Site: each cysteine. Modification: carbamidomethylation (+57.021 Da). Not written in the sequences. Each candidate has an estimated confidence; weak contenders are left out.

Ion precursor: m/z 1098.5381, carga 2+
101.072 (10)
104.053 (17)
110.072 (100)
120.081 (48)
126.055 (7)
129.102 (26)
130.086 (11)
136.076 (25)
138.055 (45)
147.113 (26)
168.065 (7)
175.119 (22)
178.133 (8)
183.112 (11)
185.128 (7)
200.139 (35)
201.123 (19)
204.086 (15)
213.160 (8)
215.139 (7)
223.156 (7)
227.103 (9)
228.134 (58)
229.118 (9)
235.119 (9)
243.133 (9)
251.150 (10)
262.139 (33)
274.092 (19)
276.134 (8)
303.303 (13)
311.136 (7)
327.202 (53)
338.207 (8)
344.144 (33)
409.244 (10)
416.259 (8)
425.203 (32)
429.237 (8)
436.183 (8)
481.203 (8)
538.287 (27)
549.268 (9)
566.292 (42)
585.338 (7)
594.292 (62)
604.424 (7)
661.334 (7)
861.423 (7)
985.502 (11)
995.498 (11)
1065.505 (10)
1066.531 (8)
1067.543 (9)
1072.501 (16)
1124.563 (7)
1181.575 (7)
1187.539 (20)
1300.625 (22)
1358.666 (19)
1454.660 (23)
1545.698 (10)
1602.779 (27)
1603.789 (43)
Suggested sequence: LDDIHPFYADLMNILYDK (almost certain)
Modifications: none
Molecular formula: C102H150N22O30S
Calculated monoisotopic mass: 2195.0609 Da
Protein: GTP-binding protein 4 (GTPBP4, Q9BZE4)
Residues: 72-89
Neutral mass: 2195.062 Da
Order not fixed by the main ion series: L1-D2, I4-H5, P6-F7, Y8-A9, M12-N13
Fragment assignments: 110.07 = imm. H; 594.29 = b5; 228.13 = internal NI; 120.08 = imm. F; 1603.79 = y13 13C; 566.29 = a5; 200.14 = internal NI-CO; 262.14 = y2; 344.14 = b3; 425.20 = y3; 1602.78 = y13; 538.29 = y4; 129.10 = y1-H2O; 147.11 = y1; 136.08 = imm. Y; 1300.63 = b11; 1187.54 = b10; 1358.67 = y11; 201.12 = a2; 104.05 = imm. M; 1072.50 = b9; 130.09 = y1-NH3; 1545.70 = b13; 251.15 = internal IH; 235.12 = internal HP; 229.12 = b2; 481.20 = internal DDIH; 1124.56 = y9; 223.16 = internal IH-CO; 311.14 = internal FY; 861.42 = y14-H2O^2+

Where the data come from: Origin (species): Homo sapiens. Digest: trypsin. The fragments were produced by HCD.